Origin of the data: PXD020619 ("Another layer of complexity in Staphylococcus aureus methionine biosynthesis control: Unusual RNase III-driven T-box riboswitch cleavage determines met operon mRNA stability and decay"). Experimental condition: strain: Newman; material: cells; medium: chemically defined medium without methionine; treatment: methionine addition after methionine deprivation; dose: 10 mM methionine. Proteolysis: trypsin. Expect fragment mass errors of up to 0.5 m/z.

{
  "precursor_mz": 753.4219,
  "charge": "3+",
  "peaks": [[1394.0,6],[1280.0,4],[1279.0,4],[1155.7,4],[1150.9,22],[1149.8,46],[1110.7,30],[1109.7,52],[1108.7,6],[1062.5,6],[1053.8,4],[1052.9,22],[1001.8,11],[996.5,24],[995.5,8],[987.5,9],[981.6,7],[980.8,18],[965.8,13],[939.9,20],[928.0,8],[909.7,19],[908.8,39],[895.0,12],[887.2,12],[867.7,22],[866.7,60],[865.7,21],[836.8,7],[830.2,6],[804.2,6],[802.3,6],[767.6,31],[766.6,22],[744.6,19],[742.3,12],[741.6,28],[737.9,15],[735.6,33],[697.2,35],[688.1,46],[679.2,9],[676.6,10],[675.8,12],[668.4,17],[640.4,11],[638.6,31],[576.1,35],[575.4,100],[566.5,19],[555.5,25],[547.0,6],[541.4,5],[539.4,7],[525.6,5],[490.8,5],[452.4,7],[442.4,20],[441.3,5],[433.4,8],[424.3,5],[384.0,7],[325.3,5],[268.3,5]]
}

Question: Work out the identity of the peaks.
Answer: 268.3 [y2]; 384.0 [b6^2+]; 433.4 [b7^2+]; 442.4 [b3]; 452.4 [y4]; 539.4 [b4]; 555.5 [b9^2+]; 566.5 [y11-H2O^2+]; 575.4 [y11^2+]; 638.6 [b5]; 688.1 [b12-H2O^2+]; 697.2 [b12^2+]; 766.6 [b6]; 767.6 [y7]; 804.2 [b14^2+]; 865.7 [b7]; 866.7 [y8]; 867.7 [y8 M+1]; 908.8 [y17^2+]; 939.9 [b17^2+]; 965.8 [y9]; 980.8 [b8]; 981.6 [b8 M+1]; 996.5 [b18^2+]; 1052.9 [b19^2+ or y10]; 1109.7 [b9]; 1110.7 [b9 M+1]; 1149.8 [y11]; 1150.9 [y11 M+1]; 1279.0 [y12]; 1394.0 [y13]

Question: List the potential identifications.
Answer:
* R(+10)FQPVQVDEPSVVDTVAILK(+8)	99%

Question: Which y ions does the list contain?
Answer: y2, y4, y7, y8, y9, y11, y12, y13 and y17.

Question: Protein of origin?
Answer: ATP-dependent Clp protease ATP-binding subunit ClpC (clpC, Q99W78), residues 333 to 352.

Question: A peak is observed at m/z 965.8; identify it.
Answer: m/z: 965.8 | Ion: y9 | Description: the last 9 residues (VVDTVAILK), charge 1+